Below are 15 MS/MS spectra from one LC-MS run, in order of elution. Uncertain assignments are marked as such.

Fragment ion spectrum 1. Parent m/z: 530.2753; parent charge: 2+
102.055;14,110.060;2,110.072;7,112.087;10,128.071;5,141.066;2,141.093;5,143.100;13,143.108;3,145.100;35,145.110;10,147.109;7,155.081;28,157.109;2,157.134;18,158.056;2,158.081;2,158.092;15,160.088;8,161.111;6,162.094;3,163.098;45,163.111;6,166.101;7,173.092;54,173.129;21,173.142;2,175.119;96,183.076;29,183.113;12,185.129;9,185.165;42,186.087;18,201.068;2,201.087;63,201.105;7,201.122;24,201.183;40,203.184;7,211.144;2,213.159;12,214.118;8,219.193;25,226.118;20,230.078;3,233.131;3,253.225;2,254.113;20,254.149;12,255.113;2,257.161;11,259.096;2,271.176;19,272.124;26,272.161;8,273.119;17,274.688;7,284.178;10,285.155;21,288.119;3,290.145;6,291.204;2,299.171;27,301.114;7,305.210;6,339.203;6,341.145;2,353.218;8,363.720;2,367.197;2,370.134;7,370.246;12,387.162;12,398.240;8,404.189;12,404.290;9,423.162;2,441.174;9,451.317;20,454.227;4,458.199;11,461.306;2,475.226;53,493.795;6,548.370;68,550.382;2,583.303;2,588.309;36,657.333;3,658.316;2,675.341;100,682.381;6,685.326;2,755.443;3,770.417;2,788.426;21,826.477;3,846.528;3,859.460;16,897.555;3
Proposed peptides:
1) EAALSIANDR - high
Peak labels:
mz,ion
102.055,a_1
112.087,imm(R-NH3)
157.109,y_1-H2O
157.134,internal AL-CO
158.092,y_1-NH3
173.092,a_2
173.129,internal LS-CO
175.119,y_1
183.076,b_2-H2O
183.113,internal LS-H2O
185.129,internal AL
186.087,internal AN
201.087,b_2
201.122,internal LS
230.078,internal ND
254.113,b_3-H2O
254.149,internal ALS-H2O
272.124,b_3
272.161,internal ALS
273.119,y_2-NH3
290.145,y_2
299.171,internal IAN
301.114,internal AND
367.197,b_4-H2O
387.162,y_3-NH3
404.189,y_3
454.227,b_5-H2O
458.199,y_4-NH3
475.226,y_4
588.309,y_5
657.333,y_6-H2O
658.316,y_6-NH3
675.341,y_6
788.426,y_7
859.460,y_8

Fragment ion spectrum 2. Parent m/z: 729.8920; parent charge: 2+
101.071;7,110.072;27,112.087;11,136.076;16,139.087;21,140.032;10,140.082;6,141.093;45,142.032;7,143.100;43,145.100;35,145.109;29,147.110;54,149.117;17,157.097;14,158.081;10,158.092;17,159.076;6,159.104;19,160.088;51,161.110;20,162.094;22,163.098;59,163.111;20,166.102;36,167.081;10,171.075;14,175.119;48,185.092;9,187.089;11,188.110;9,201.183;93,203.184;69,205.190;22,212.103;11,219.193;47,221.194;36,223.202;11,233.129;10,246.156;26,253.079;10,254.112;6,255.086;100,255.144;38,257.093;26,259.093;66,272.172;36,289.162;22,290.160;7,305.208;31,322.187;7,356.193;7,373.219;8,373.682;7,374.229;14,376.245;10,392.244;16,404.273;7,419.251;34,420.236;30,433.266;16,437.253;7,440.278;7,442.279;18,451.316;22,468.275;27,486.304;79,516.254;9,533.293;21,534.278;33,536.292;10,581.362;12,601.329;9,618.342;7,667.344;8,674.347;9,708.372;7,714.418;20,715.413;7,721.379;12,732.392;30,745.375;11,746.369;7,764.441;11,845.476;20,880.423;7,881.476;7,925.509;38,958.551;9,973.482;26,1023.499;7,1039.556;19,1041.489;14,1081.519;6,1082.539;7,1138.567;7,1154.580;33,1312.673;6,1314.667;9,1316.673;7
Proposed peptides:
1) [iTRAQ8plex]-N[Deamidated]NPNLDITPR - medium
2) [iTRAQ8plex]-NN[Deamidated]PNLDITPR - very low
Same sequence; the site is what is uncertain.
Peak labels (best match):
mz,ion
112.087,imm(R-NH3)
158.092,y_1-NH3
175.119,y_1
255.144,y_2-NH3
272.172,y_2
356.193,y_3-NH3
373.219,y_3
392.244,a_1
420.236,b_1
486.304,y_4
534.278,b_2
601.329,y_5
714.418,y_6
721.379,prec-NH3^2+
745.375,b_4
925.509,y_8
973.482,b_6
1039.556,y_9

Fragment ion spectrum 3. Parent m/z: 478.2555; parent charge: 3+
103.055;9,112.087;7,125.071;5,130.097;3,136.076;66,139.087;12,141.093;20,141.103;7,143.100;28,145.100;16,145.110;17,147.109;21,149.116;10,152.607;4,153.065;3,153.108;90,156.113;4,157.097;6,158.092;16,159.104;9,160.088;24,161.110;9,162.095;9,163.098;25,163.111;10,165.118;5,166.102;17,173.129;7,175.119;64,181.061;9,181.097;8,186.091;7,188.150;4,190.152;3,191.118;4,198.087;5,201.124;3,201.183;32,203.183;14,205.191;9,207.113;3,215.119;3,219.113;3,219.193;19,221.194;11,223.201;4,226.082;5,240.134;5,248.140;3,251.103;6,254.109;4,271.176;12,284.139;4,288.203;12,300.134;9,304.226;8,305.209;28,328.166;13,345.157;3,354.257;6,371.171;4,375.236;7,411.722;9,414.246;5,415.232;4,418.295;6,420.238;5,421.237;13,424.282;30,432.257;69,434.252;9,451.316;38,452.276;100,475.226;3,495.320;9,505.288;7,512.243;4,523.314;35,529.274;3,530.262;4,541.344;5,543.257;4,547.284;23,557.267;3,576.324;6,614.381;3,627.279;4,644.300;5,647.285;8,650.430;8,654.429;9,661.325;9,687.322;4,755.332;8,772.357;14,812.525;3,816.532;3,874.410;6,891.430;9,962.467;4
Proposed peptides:
1) [iTRAQ8plex]-FAFTNDGSLR isolated at M+1 - high
Peak labels:
mz,ion
112.087,imm(R-NH3)
158.092,y_1-NH3
175.119,y_1
271.176,y_2-NH3
288.203,y_2
375.236,y_3
414.246,y_4-H2O
415.232,y_4-NH3
424.282,a_1
432.257,y_4
452.276,b_1
495.320,a_2
523.314,b_2
529.274,y_5-H2O
530.262,y_5-NH3
547.284,y_5
644.300,y_6-NH3
661.325,y_6
891.430,y_8-H2O
962.467,y_9-H2O

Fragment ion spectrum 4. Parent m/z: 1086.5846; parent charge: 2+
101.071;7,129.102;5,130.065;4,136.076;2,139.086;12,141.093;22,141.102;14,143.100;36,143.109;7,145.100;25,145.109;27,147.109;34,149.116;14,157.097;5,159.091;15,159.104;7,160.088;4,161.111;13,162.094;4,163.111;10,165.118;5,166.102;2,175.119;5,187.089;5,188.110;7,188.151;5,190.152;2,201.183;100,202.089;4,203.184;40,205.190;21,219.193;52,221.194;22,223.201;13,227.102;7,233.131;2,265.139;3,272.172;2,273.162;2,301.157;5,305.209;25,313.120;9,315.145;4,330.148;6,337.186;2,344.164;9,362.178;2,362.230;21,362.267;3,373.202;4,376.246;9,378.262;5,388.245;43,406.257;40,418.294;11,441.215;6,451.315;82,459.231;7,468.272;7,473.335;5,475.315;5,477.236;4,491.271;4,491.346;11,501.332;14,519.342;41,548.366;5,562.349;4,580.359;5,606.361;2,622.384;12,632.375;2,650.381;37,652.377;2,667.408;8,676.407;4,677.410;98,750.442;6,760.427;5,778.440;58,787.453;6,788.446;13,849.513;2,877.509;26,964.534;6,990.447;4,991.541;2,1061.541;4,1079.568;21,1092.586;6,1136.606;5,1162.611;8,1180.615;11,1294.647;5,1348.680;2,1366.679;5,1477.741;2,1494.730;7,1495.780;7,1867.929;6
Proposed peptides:
1) [iTRAQ8plex]-TLMQVSDTWQPEK[iTRAQ8plex] isolated at M+1 - high
Peak labels:
mz,ion
101.071,imm(Q)
159.091,imm(W)
227.102,internal PE
305.209,whole tag
315.145,internal WQ
378.262,a_1
406.257,b_1
451.315,y_1
491.346,a_2
501.332,b_2-H2O
519.342,b_2
562.349,y_2-H2O
580.359,y_2
622.384,a_3
632.375,b_3-H2O
650.381,b_3
677.410,y_3
750.442,a_4
760.427,b_4-H2O
778.440,b_4
787.453,y_4-H2O
788.446,y_4-NH3
849.513,a_5
877.509,b_5
964.534,b_6
991.541,y_5
1061.541,b_7-H2O
1079.568,b_7
1092.586,y_6
1162.611,b_8-H2O
1180.615,b_8
1294.647,y_8
1348.680,b_9-H2O
1366.679,b_9
1477.741,b_10-NH3
1494.730,b_10

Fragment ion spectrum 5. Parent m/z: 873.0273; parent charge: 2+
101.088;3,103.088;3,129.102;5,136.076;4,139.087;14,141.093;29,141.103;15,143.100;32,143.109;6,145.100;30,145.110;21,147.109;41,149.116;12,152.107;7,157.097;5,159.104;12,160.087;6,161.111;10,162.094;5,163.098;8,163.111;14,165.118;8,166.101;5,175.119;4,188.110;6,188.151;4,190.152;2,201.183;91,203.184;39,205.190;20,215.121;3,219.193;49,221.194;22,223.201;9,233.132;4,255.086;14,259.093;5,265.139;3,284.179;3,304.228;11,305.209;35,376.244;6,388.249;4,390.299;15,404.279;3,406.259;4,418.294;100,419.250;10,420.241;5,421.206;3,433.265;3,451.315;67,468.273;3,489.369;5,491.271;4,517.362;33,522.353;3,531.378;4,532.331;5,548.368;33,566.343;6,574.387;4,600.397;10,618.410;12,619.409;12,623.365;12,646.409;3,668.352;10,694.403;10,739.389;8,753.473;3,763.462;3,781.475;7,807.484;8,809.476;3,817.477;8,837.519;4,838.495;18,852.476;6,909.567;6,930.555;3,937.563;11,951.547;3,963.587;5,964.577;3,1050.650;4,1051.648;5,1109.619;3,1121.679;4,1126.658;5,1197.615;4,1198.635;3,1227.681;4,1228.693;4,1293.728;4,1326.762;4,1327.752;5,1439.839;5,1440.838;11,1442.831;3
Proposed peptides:
1) [iTRAQ8plex]-LVTYGVLAGDK[iTRAQ8plex] isolated at M+1 - high
Peak labels:
mz,ion
136.076,imm(Y)
305.209,whole tag
390.299,a_1
418.294,b_1
421.206,internal VTYG
451.315,y_1
489.369,a_2
517.362,b_2
566.343,y_2
600.397,b_3-H2O
618.410,b_3
619.409,b_3 13C
623.365,y_3
694.403,y_4
753.473,a_4
763.462,b_4-H2O
781.475,b_4
807.484,y_5
838.495,b_5
909.567,a_6
937.563,b_6
963.587,y_7
1050.650,b_7
1051.648,b_7 13C
1109.619,y_8-NH3
1121.679,b_8
1227.681,y_9
1228.693,y_9 13C
1293.728,b_10
1326.762,y_10

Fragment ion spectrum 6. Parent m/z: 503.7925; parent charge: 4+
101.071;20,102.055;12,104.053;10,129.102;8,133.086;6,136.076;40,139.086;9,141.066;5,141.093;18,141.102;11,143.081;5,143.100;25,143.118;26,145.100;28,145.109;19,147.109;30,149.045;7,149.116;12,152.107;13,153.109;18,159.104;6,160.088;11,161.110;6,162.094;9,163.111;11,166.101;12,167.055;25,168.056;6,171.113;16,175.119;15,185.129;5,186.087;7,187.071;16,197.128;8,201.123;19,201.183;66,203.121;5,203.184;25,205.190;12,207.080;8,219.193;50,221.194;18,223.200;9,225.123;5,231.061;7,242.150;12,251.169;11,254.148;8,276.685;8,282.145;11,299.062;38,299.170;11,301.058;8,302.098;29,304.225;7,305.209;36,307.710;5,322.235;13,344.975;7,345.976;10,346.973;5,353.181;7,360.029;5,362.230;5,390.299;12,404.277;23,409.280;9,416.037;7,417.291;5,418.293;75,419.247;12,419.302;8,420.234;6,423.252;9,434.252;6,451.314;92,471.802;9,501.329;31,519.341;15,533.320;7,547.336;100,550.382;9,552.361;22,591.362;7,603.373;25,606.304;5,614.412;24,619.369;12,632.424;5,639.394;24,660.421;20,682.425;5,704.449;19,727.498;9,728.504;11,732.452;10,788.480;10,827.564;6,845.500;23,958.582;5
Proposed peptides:
1) [iTRAQ8plex]-LEIQGIADDISTK[iTRAQ8plex] isolated at M+1 - high
Peak labels:
mz,ion
101.071,imm(Q)
102.055,imm(E)
242.150,internal GIA
276.685,y_2^2+
299.170,internal IQG
302.098,internal ADD
305.209,whole tag
390.299,a_1
418.293,b_1
434.252,y_5^2+
451.314,y_1
519.341,a_2
547.336,b_2
552.361,y_2
632.424,a_3
639.394,y_3
660.421,b_3
788.480,b_4
845.500,b_5
958.582,b_6

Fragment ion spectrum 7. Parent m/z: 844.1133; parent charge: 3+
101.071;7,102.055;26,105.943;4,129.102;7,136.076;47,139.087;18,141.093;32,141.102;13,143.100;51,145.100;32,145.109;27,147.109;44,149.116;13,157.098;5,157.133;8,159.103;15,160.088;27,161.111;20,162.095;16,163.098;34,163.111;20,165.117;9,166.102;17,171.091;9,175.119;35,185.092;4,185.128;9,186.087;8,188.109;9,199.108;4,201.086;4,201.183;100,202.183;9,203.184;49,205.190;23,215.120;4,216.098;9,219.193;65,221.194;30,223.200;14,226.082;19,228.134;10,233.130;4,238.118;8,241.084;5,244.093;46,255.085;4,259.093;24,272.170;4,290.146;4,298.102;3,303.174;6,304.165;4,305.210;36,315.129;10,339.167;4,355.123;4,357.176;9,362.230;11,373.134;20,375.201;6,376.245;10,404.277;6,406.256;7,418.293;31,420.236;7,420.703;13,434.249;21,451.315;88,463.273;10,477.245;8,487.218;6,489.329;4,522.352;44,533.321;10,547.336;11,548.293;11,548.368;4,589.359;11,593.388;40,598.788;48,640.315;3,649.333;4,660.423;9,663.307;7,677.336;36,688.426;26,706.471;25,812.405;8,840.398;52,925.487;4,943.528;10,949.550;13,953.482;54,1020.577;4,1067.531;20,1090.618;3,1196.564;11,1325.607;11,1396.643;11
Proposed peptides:
1) [iTRAQ8plex]-ENEYINEEALANELAAK[iTRAQ8plex] isolated at M+1 - high
Peak labels:
mz,ion
102.055,imm(E)
136.076,imm(Y)
305.210,whole tag
315.129,internal ANE
355.123,internal NEE-H2O
357.176,internal INE
373.134,internal NEE
406.256,a_1
434.249,b_1
451.315,y_1
522.352,y_2
548.293,b_2
593.388,y_3
677.336,b_3
706.471,y_4
812.405,a_4
840.398,b_4
925.487,a_5
949.550,y_6
953.482,b_5
1067.531,b_6
1196.564,b_7
1325.607,b_8
1396.643,b_9

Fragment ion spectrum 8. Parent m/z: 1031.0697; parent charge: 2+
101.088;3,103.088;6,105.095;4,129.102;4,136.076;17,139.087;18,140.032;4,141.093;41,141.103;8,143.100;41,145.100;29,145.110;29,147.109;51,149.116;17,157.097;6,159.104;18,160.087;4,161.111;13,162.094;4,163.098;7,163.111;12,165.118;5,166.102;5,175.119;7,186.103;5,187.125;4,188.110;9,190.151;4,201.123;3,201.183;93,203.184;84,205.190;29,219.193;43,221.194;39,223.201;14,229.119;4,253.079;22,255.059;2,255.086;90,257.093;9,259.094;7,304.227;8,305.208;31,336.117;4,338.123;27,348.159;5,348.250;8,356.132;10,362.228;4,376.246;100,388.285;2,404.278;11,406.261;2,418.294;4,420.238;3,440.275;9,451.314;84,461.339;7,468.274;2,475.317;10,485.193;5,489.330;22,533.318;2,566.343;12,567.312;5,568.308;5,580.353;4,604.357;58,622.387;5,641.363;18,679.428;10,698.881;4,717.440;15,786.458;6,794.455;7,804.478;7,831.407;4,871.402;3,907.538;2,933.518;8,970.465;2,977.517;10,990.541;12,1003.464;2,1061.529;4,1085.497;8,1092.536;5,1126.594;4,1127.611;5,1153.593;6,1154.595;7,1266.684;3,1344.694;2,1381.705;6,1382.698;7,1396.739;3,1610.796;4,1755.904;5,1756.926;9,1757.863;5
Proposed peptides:
1) [iTRAQ8plex]-AIDLSEGYIDIDK[iTRAQ8plex] isolated at M+1 - high
Peak labels:
mz,ion
136.076,imm(Y)
348.250,a_1
376.246,b_1
451.314,y_1
461.339,a_2
489.330,b_2
566.343,y_2
604.357,b_3
679.428,y_3
717.440,b_4
786.458,b_5-H2O
794.455,y_4
804.478,b_5
907.538,y_5
933.518,b_6
990.541,b_7
1127.611,y_7
1153.593,b_8
1154.595,b_8 13C
1266.684,b_9
1381.705,b_10
1382.698,b_10 13C

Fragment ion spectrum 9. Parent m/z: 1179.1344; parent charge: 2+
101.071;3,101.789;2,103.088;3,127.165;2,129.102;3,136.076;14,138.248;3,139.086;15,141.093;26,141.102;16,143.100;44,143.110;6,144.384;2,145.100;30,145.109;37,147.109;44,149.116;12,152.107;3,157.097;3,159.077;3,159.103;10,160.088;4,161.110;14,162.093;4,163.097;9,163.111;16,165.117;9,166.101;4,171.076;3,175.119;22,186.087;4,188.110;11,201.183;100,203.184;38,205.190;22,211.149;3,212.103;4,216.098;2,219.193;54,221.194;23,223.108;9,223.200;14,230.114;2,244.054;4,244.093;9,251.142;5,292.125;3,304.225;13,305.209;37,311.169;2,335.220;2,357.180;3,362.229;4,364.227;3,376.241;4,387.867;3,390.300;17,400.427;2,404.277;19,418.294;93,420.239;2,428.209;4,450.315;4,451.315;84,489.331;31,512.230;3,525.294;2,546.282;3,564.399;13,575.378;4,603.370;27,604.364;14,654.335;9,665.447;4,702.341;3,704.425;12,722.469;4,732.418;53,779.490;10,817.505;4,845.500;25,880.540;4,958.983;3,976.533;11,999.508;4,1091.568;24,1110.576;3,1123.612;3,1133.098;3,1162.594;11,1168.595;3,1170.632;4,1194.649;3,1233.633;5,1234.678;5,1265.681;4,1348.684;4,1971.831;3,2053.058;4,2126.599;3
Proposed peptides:
1) [iTRAQ8plex]-LANEIMDAANETGGTIK[iTRAQ8plex] isolated at M+1 - high
Peak labels:
mz,ion
216.098,internal TGG
305.209,whole tag
390.300,a_1
418.294,b_1
428.209,internal ANEI
451.315,y_1
489.331,b_2
564.399,y_2
575.378,a_3
603.370,b_3
665.447,y_3
722.469,y_4
732.418,b_4
779.490,y_5
817.505,a_5
845.500,b_5
880.540,y_6
976.533,b_6
1091.568,b_7
1123.612,y_8
1162.594,b_8
1194.649,y_9
1233.633,b_9
1265.681,y_10

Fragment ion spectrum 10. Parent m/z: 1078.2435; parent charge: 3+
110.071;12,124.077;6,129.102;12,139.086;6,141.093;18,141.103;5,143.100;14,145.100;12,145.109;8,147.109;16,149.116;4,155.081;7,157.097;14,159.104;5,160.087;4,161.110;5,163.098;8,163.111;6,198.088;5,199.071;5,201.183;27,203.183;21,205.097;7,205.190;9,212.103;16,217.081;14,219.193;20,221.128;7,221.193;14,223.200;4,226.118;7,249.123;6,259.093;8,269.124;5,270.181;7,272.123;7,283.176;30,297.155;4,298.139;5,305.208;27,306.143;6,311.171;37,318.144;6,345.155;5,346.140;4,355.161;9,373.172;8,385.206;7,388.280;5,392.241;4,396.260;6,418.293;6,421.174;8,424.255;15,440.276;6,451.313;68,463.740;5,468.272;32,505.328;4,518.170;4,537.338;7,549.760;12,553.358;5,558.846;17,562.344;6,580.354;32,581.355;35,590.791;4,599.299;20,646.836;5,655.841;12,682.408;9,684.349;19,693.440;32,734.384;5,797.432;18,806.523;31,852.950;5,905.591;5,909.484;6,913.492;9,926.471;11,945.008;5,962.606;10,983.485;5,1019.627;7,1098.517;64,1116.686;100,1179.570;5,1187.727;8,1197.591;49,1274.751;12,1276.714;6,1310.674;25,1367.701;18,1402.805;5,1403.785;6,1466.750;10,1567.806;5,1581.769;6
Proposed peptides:
1) [iTRAQ8plex]-YITDEGDVLGVDTFGASAPGGVILEK[iTRAQ8plex] isolated at M+1 - high
Peak labels:
mz,ion
129.102,internal GV-CO
155.081,internal PG
157.097,internal GV
199.071,internal TD-H2O
205.097,internal FG
212.103,internal PGG
217.081,internal TD
221.128,internal TF-CO
226.118,internal APG
249.123,internal TF
270.181,internal VLG
272.123,internal GDV
305.208,whole tag
306.143,internal TFG
311.171,internal PGGV
385.206,internal GDVL
424.255,internal PGGVI
440.276,a_1
451.313,y_1
468.272,b_1
537.338,internal PGGVIL
553.358,a_2
558.846,y_8^2+
562.344,y_2-H2O
580.354,y_2
581.355,b_2
682.408,b_3
693.440,y_3
797.432,b_4
806.523,y_4
905.591,y_5
926.471,b_5
962.606,y_6
983.485,b_6
1019.627,y_7
1098.517,b_7
1116.686,y_8
1179.570,b_8-H2O
1187.727,y_9
1197.591,b_8
1274.751,y_10
1310.674,b_9
1367.701,b_10
1402.805,y_12
1466.750,b_11
1581.769,b_12

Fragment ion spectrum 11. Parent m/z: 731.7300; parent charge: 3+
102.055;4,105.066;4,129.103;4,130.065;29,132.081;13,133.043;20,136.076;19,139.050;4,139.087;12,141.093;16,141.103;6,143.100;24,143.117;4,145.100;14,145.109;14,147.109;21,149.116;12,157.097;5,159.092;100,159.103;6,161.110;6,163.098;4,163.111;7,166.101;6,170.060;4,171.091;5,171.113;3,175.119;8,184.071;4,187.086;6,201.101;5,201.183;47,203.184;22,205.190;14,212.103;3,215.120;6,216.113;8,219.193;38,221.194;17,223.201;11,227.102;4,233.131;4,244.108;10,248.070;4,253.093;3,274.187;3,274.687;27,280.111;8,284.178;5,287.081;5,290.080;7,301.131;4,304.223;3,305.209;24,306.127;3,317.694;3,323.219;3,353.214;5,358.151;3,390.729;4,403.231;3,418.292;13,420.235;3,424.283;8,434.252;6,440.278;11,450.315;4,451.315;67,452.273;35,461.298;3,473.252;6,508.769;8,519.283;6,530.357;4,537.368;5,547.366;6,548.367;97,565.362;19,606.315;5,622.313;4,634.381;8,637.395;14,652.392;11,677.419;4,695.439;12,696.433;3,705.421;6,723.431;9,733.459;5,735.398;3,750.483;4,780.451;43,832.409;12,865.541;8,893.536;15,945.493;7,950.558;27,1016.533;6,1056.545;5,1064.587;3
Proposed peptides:
1) [iTRAQ8plex]-FLSAGIGWGGSC[Carbamidomethyl]FPK[iTRAQ8plex] isolated at M+1 - high
Peak labels:
mz,ion
133.043,imm(C(cam))
143.117,internal GI-CO
159.092,imm(W)
171.113,internal GI
216.113,internal GW-CO
244.108,internal GW
248.070,internal SC[Carbamidomethyl]
274.687,y_2^2+
305.209,whole tag
358.151,internal GWGG
424.283,a_1
451.315,y_1
530.357,y_2-H2O
537.368,a_2
548.367,y_2
565.362,b_2
634.381,b_3-H2O
652.392,b_3
695.439,y_3
705.421,b_4-H2O
723.431,b_4
780.451,b_5
865.541,a_6
893.536,b_6
950.558,b_7
1056.545,y_7

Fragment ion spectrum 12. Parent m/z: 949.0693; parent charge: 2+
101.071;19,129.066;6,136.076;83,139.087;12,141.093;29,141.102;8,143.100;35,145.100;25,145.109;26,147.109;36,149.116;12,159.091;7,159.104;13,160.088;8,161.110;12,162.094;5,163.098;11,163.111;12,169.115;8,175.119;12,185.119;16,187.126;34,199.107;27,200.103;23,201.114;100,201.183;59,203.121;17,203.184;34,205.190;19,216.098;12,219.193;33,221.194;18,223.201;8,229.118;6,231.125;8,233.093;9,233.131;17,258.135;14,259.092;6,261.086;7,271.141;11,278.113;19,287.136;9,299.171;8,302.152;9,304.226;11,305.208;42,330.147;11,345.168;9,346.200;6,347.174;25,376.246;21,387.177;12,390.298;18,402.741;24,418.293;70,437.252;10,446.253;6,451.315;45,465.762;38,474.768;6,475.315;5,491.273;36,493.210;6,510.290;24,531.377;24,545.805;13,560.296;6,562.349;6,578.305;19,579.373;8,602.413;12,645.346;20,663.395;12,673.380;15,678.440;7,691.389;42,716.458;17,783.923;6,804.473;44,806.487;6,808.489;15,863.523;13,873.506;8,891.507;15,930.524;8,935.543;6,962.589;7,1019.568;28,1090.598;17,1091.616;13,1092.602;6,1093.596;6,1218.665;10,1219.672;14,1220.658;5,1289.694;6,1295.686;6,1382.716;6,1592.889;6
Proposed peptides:
1) [iTRAQ8plex]-ILANFVQ[Deamidated]QVQK[iTRAQ8plex] - fairly high
Peak labels:
mz,ion
101.071,imm(Q)
305.208,whole tag
390.298,a_1
418.293,b_1
451.315,y_1
531.377,b_2
562.349,y_2-NH3
579.373,y_2
602.413,b_3
678.440,y_3
716.458,b_4
863.523,b_5
935.543,y_5
962.589,b_6

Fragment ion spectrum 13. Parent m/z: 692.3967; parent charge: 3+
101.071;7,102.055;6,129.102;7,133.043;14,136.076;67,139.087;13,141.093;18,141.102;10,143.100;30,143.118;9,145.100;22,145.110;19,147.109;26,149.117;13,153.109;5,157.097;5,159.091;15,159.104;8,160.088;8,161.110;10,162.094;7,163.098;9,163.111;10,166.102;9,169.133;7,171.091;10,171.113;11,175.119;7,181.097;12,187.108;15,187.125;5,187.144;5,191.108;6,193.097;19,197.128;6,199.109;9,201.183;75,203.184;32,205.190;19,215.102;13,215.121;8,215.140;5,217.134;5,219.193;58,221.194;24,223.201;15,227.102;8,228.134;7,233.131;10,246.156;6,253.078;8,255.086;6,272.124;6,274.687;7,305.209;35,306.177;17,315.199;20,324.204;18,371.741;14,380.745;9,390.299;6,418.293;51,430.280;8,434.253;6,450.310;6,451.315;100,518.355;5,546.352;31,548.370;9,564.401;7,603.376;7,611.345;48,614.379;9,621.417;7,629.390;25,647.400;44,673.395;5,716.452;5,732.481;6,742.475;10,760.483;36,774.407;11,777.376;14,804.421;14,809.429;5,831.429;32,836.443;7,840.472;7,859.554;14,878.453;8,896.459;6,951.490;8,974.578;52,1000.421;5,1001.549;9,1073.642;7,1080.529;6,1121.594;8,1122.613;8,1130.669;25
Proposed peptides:
1) [iTRAQ8plex]-LQTLVDVGLGYC[Carbamidomethyl]K[iTRAQ8plex] isolated at M+1 - high
Peak labels:
mz,ion
101.071,imm(Q)
133.043,imm(C(cam))
136.076,imm(Y)
228.134,internal GLG
272.124,internal DVG
305.209,whole tag
306.177,y_2^2+
390.299,a_1
418.293,b_1
451.315,y_1
518.355,a_2
546.352,b_2
611.345,y_2
629.390,b_3-H2O
647.400,b_3
742.475,b_4-H2O
760.483,b_4
774.407,y_3
831.429,y_4
859.554,b_5
974.578,b_6
1073.642,b_7
1130.669,b_8

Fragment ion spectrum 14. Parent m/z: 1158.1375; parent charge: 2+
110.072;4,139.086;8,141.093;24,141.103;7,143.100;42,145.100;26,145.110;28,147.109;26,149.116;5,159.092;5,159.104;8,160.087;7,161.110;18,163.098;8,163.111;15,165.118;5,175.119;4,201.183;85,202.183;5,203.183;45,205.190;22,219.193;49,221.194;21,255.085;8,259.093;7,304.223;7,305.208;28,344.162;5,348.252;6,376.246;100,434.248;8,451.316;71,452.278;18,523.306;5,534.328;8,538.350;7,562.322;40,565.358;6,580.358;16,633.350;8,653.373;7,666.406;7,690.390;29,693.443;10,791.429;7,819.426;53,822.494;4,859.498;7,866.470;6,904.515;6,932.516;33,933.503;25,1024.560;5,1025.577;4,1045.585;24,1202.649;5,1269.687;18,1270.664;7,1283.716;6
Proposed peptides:
1) [iTRAQ8plex]-AWQELISSATTELEK[iTRAQ8plex] isolated at M+1 - high
Peak labels:
mz,ion
159.092,imm(W)
348.252,a_1
376.246,b_1
451.316,y_1
534.328,a_2
562.322,b_2
580.358,y_2
690.390,b_3
693.443,y_3
791.429,a_4
819.426,b_4
822.494,y_4
904.515,a_5
932.516,b_5
1024.560,y_6
1045.585,b_6
1202.649,b_8-NH3
1269.687,y_9

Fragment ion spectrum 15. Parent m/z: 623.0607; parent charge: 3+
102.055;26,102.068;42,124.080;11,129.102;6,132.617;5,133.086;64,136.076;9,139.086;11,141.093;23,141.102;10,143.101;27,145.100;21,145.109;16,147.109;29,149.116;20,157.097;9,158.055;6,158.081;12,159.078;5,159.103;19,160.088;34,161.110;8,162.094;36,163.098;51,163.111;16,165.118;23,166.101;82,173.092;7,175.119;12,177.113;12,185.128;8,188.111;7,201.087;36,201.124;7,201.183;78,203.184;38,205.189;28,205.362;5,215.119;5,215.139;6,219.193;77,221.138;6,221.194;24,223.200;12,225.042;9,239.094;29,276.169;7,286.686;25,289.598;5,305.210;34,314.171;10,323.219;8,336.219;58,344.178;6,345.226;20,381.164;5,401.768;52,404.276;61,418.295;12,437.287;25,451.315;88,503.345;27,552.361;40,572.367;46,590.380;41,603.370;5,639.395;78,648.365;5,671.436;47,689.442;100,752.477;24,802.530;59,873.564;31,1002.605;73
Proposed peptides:
1) [iTRAQ8plex]-GITILAK[iTRAQ8plex]NTAVR isolated at M+2 - low
Peak labels:
mz,ion
175.119,y_1
305.210,whole tag
345.226,y_3
671.436,b_4-H2O
689.442,b_4
752.477,y_11^2+
802.530,b_5
873.564,b_6

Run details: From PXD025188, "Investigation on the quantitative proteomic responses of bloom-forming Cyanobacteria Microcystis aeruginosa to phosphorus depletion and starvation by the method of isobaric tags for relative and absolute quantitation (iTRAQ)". The sample analysed here came from Microcystis aeruginosa. Experimental condition: strain: FACHB-905; material: cells; medium: BG-11 with varied phosphorus; time: 7 days; mixed conditions: phosphorus 5.4 mg/L (2 replicates), 0.054 mg/L (3 replicates), 0 mg/L (3 replicates); fraction: SCX fraction 5. The proteins underwent trypsin digestion. The instrument was Q Exactive HF, and the fragmentation method was HCD.